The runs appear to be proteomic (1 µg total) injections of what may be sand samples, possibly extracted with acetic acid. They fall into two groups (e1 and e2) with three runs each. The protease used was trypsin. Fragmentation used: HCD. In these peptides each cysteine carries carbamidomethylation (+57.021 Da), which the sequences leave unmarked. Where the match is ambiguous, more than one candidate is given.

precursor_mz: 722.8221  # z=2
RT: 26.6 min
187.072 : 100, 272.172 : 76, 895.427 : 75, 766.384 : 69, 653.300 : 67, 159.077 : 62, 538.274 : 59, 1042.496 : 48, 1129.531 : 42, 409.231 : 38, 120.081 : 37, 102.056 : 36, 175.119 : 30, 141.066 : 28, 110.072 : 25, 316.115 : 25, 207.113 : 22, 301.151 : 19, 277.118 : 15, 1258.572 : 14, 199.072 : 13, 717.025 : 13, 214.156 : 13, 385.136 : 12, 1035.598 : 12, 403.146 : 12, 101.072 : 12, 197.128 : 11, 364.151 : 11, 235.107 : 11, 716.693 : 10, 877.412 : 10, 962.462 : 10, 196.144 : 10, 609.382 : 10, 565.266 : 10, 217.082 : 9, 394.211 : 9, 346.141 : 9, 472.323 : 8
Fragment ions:
y1 +R 175.12
y2 +P 272.17
y3 +H 409.23
y4 +E 538.27
y5 +D 653.30
y6 +I 766.38
y7 +E 895.43
y8 +F 1042.50
y9 +S 1129.53
y9(2+) 565.27
y10 +E 1258.57
b2 +GE 187.07
b3 +E 316.12
b4 +S 403.15
y7-H2O 877.41
b4-H2O 385.14
a2 159.08
internal-ES-H2O 199.07
internal-SF-CO 207.11
internal-ES 217.08
internal-SF 235.11
internal-FE 277.12
internal-ESF-H2O 346.14
internal-ESF 364.15
imm E 102.06
imm H 110.07
imm F 120.08
Sequence: GEESFEIDEHPR
Est. probability: 0.99
Not ruled out: n/a
Formula: C61H89N17O24
Matched intensity: 85%
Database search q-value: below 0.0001
Neutral mass: 1443.630 Da
Stretches of unproven order: G1-E2